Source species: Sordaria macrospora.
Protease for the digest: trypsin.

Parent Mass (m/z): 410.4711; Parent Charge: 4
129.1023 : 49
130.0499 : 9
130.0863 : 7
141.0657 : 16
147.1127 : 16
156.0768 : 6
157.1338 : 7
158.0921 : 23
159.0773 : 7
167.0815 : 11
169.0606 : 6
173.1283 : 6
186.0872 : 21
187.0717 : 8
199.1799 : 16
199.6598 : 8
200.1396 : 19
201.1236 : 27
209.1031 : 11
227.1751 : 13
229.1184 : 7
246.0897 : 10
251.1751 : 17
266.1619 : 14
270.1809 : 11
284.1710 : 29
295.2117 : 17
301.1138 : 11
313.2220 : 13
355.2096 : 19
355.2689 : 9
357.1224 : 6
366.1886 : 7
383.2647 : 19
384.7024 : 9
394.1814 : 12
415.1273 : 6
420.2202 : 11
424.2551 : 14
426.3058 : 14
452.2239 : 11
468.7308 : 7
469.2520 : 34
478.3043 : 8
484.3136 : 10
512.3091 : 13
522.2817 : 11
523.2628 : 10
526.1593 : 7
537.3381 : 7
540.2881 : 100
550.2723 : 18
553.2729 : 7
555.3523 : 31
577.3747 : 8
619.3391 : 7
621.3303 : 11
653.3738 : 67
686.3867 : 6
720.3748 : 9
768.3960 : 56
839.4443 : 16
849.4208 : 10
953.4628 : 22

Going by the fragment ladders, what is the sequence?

The neutral mass calculated from the precursor m/z 410.4711 and charge 4+ is 1637.855 Da.

y series, read from the C-terminus, beginning at water plus a proton (19.018):
y1 147.1127: +128.0949 = K
y2 284.1710: +137.0583 = H
y3 355.2096: +71.0386 = A
y4 469.2520: +114.0424 = N
y5 540.2881: +71.0361 = A
y6 653.3738: +113.0857 = L/I
y7 768.3960: +115.0222 = D
y8 839.4443: +71.0483 = A
MH+ minus the last y ion: 799.42 = an unassigned stretch

b-ion ladder, read starting at the N-terminus, from a single proton (1.007):
b2 200.1396: +199.1323 = a gap that fits A + K (order open)
b3 313.2220: +113.0824 = L/I
b4 426.3058: +113.0838 = L/I
b5 555.3523: +129.0465 = E
b6 686.3867: +131.0344 = M

b 686.3867 plus y 839.4443 differs from the neutral mass plus two protons by 114.04 = N

From these steps alone: (199.1323 Da)LLEMNADLANAHK. I and L are not distinguished.

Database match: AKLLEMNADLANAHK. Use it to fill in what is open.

AK accounts for the 199.1323 gap (calc. 199.132).
Calculated mass 1637.856 Da; observed 1637.855 Da.

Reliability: high
Peak annotations:
* 540.29 = y5+
* 653.37 = y6+
* 768.40 = y7+
* 129.10 = y1-H2O+
* 469.25 = y4+
* 555.35 = b5+
* 284.17 = y2+
* 201.12 = internal DL-CO
* 158.09 = internal NA-CO
* 953.46 = y9+
* 186.09 = internal NA
* 200.14 = b2+
* 355.21 = y3+
* 295.21 = b3-H2O+
* 199.18 = internal LL-CO
* 147.11 = y1+
* 839.44 = y8+
* 426.31 = b4+
* 266.16 = y2-H2O+
* 227.18 = internal LL
* 313.22 = b3+
* 394.18 = internal ANAH
* 420.22 = y8++
* 209.10 = internal AH
* 301.11 = internal NAD
* 452.22 = y4-NH3+
* 484.31 = internal KLLE
* 246.09 = internal MN
* 523.26 = y5-NH3+
* 384.70 = y7++
* 720.37 = y13++
* 355.27 = internal KLL
* 187.07 = internal AD
* 130.09 = y1-NH3+
* 159.08 = internal AD-CO
* 468.73 = y9-NH3++
* 537.34 = b5-H2O+
* 229.12 = internal DL
* 686.39 = b6+